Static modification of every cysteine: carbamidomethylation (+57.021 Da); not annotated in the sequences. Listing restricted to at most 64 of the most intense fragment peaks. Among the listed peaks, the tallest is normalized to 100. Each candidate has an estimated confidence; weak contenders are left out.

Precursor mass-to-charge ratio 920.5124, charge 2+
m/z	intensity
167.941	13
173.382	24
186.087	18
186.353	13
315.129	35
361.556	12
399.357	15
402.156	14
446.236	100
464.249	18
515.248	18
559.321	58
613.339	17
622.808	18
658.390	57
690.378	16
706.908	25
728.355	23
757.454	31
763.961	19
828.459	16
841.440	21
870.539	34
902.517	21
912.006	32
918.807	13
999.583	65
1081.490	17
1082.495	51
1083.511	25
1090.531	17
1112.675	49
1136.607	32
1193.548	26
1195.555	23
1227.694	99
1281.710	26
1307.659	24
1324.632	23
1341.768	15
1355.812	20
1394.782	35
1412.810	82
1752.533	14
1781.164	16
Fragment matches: 186.087 = b2, 315.129 = b3, 446.236 = y4, 559.321 = y5, 658.390 = y6, 706.908 = y13²⁺, 728.355 = b7, 757.454 = y7, 841.440 = b8, 870.539 = y8, 912.006 = prec-NH3²⁺, 999.583 = y9, 1112.675 = y10, 1227.694 = y11, 1281.710 = b12, 1394.782 = b13, 1412.810 = y13
Call: ANELGKDIELVVLPSSR (confidence 99%)
Formula: C80H138N22O27
Monoisotopic mass: 1839.0102 Da
Explained intensity: 59%
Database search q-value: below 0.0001
Source protein: Prolyl tripeptidyl peptidase (ptpA2, A0A0D8FVB9)
Residues: 649-665
Species: Ferrimicrobium acidiphilum
Order taken from the database: A1-N2, G5-K6, P14-R17

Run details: Sample: Ferrimicrobium acidiphilum DSM 19497. The sample: strain: DSM 19497; material: cells. The protease used was trypsin. Acquired on Orbitrap Fusion with HCD.